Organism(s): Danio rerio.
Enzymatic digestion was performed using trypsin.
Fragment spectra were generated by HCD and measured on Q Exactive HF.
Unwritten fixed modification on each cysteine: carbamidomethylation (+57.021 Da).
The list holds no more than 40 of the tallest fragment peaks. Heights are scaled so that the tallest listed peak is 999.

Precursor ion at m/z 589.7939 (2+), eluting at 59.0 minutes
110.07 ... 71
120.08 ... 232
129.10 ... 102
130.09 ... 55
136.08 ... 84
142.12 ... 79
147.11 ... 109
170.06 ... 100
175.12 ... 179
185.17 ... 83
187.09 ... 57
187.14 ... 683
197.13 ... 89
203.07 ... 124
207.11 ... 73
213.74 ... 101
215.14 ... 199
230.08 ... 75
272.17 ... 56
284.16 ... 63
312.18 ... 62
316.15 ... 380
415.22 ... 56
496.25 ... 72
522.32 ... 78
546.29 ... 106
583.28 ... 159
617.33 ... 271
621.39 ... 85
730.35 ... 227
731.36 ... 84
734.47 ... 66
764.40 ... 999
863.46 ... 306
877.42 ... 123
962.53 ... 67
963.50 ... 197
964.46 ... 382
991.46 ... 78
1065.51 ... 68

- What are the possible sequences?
  LTSFFSYASR - 0.99

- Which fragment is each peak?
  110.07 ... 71 [?]
120.08 ... 232 [imm(F)]
129.10 ... 102 [?]
130.09 ... 55 [?]
136.08 ... 84 [imm(Y)]
142.12 ... 79 [?]
147.11 ... 109 [?]
170.06 ... 100 [?]
175.12 ... 179 [y1]
185.17 ... 83 [?]
187.09 ... 57 [?]
187.14 ... 683 [a2]
197.13 ... 89 [b2-H2O]
203.07 ... 124 [?]
207.11 ... 73 [?]
213.74 ... 101 [?]
215.14 ... 199 [b2]
230.08 ... 75 [?]
272.17 ... 56 [?]
284.16 ... 63 [b3-H2O]
312.18 ... 62 [?]
316.15 ... 380 [?]
415.22 ... 56 [?]
496.25 ... 72 [y4]
522.32 ... 78 [?]
546.29 ... 106 [?]
583.28 ... 159 [y5]
617.33 ... 271 [?]
621.39 ... 85 [?]
730.35 ... 227 [y6]
731.36 ... 84 [?]
734.47 ... 66 [?]
764.40 ... 999 [?]
863.46 ... 306 [?]
877.42 ... 123 [y7]
962.53 ... 67 [?]
963.50 ... 197 [?]
964.46 ... 382 [y8]
991.46 ... 78 [?]
1065.51 ... 68 [y9]